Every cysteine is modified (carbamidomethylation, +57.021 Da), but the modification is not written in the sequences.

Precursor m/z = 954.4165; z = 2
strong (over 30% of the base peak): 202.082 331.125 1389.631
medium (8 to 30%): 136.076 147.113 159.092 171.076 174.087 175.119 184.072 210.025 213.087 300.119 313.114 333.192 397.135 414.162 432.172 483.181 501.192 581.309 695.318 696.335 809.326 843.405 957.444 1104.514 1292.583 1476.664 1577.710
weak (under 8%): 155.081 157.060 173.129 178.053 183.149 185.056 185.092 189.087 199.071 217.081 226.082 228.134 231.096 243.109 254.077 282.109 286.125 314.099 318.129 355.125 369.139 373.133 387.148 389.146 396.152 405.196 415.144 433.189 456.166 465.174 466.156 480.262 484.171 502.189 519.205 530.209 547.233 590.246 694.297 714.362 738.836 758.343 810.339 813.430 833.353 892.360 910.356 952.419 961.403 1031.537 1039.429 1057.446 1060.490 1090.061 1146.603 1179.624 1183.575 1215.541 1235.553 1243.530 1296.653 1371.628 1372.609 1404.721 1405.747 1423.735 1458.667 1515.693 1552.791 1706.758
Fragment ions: y1 = 147.11 | internal PG = 155.08 | W immonium = 159.09 | internal TS-H2O = 171.08 | a2 = 174.09 | b2-H2O = 184.07 | b2-NH3 = 185.06 | internal SP = 185.09 | internal TS = 189.09 | internal SE-H2O = 199.07 | b2 = 202.08 | internal ET-H2O = 213.09 | internal SE = 217.08 | internal ET = 231.10 | internal SET-H2O = 300.12 | b3-H2O = 313.11 | b3-NH3 = 314.10 | internal SET = 318.13 | b3 = 331.13 | y2 = 333.19 | b4-H2O = 414.16 | b4-NH3 = 415.14 | b4 = 432.17 | internal PGMF = 433.19 | y3 = 480.26 | b5-H2O = 501.19 | b5 = 519.21 | internal PGMFN = 547.23 | y4 = 581.31 | internal PGMFNF = 694.30 | y11 2+ = 695.32 | y5 = 696.34 | y12 2+ = 738.84 | y6 = 843.41 | y7 = 957.44 | y8 = 1104.51 | y9 = 1235.55 | y10 = 1292.58 | y11-H2O = 1371.63 | y11-NH3 = 1372.61 | y11 = 1389.63 | y12 = 1476.66 | y13 = 1577.71 | y14 = 1706.76
Matches:
1) NSETSPGMFNFDTFWK, 99%
Modified residues: none; Elemental formula: C87H118N20O27S; Precursor mass error: -0.6 ppm; Intensity explained: 68%; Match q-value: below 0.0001; Order taken from the database: N1-S2

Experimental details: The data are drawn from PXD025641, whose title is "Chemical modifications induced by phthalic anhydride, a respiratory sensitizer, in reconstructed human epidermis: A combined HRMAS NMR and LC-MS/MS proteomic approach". The sample was obtained from Homo sapiens. Sample details: material: reconstructed human epidermis. Protease used: trypsin. These spectra were measured on Q Exactive HF.